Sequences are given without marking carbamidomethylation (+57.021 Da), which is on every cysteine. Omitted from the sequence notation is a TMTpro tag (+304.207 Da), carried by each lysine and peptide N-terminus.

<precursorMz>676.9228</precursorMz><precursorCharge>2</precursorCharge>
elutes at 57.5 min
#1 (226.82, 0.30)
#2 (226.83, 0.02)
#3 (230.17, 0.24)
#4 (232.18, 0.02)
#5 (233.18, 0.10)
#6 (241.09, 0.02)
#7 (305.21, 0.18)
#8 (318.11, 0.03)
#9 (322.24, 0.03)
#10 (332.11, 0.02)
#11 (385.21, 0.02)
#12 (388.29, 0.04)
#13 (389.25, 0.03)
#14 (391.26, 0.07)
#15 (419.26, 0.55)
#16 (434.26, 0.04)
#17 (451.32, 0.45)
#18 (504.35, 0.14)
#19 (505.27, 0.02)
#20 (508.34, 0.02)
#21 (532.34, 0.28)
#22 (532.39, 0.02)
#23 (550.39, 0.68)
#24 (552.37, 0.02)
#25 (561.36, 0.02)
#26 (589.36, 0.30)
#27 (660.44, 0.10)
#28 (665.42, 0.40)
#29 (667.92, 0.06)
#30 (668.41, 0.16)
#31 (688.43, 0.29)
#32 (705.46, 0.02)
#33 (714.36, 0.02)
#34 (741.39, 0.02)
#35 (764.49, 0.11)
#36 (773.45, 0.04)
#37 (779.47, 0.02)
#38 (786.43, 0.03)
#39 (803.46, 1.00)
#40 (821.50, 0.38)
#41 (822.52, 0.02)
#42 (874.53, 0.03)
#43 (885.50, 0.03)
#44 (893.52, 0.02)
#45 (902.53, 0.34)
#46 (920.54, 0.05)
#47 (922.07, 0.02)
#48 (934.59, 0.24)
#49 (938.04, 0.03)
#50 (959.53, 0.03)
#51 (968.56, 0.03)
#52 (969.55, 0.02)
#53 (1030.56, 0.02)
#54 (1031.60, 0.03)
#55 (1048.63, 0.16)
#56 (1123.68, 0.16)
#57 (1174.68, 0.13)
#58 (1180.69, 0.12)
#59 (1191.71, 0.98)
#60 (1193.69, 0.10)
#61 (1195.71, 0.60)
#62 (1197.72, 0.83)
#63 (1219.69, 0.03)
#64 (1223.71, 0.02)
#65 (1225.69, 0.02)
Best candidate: NLGVDVK, 0.99
Modified residues: only the fixed ones; Formula: C48[13C]14H107N11[15N]4O17; Calculated mass: 1351.8320 Da; Error: -0.7 ppm; Backbone bonds with an ion: 6 of 6; Neutral mass: 1351.831 Da; Stretches of unproven order: none
Peak annotations: 803.46 = b5 | 550.39 = y2 | 419.26 = b1 | 451.32 = y1 | 665.42 = y3 | 821.50 = y5 | 902.53 = b6 | 589.36 = b3 | 688.43 = b4 | 532.34 = b2 | 934.59 = y6 | 305.21 = cleaved tag | 668.41 = p-NH3^2 | 504.35 = a2 | 764.49 = y4 | 660.44 = a4 | 391.26 = a1 | 667.92 = p-H2O^2 | 874.53 = a6 | 885.50 = b6-NH3 | 786.43 = b5-NH3 | 385.21 = int. LGVD | 561.36 = a3

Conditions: Proteolysis was carried out with trypsin. Instrument of acquisition: Orbitrap Fusion Lumos.